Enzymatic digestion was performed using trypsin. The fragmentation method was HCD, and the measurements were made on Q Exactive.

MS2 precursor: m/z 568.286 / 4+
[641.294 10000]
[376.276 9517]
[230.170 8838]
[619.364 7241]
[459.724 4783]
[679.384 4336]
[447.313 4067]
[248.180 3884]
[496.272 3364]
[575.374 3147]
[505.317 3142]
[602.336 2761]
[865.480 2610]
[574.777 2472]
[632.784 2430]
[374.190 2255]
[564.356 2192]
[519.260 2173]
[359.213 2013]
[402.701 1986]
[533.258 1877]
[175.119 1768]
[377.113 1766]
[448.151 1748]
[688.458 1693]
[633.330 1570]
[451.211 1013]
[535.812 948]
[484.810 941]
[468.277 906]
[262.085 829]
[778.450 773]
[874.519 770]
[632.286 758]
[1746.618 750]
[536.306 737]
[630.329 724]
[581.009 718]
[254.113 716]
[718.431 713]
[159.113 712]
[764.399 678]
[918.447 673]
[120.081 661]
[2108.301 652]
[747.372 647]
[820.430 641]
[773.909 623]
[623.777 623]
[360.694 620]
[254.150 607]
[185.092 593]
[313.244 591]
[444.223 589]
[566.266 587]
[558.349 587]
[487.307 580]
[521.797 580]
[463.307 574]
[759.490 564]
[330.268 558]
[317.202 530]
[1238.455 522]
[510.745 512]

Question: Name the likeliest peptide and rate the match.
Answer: [TMT6plex]-EHHNGNFTDPSSVNEK[TMT6plex] (confident)

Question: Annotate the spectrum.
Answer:
ion	m/z
immonium F	120.081
internal PS	185.092
whole tag	230.170
b1	359.213
b4++	374.190
y1	376.276
b5++	402.701
b6-NH3++	451.211
b6++	459.724
a2	468.277
y2-H2O	487.307
b2	496.272
y2	505.317
b7++	533.258
b8-H2O++	574.777
y3-NH3	602.336
y3	619.364
b15+++	632.286
b9-NH3++	632.784
b3	633.330
b9++	641.294
y4	718.431
b4	747.372
b6	918.447

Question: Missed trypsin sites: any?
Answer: There are none.